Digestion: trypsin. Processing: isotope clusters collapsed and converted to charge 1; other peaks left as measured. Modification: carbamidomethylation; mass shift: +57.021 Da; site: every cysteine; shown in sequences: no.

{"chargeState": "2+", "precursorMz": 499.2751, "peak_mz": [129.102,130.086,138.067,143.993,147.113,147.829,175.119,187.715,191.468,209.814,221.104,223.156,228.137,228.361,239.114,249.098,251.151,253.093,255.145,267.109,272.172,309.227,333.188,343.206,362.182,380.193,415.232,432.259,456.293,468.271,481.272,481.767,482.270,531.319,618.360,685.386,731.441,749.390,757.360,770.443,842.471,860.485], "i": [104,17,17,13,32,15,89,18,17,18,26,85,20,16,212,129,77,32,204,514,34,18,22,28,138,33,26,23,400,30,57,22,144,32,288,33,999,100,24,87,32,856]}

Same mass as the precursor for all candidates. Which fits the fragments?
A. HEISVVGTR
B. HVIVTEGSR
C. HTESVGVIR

The answer is A.

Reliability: near certain
Fragment annotation: 175.119: y1+, 239.114: a2+, 249.098: b2-H2O+, 267.109: b2+, 333.188: y3+, 362.182: b3-H2O+, 380.193: b3+, 415.232: y4-NH3+, 432.259: y4+, 531.319: y5+, 618.360: y6+, 731.441: y7+, 842.471: y8-H2O+, 860.485: y8+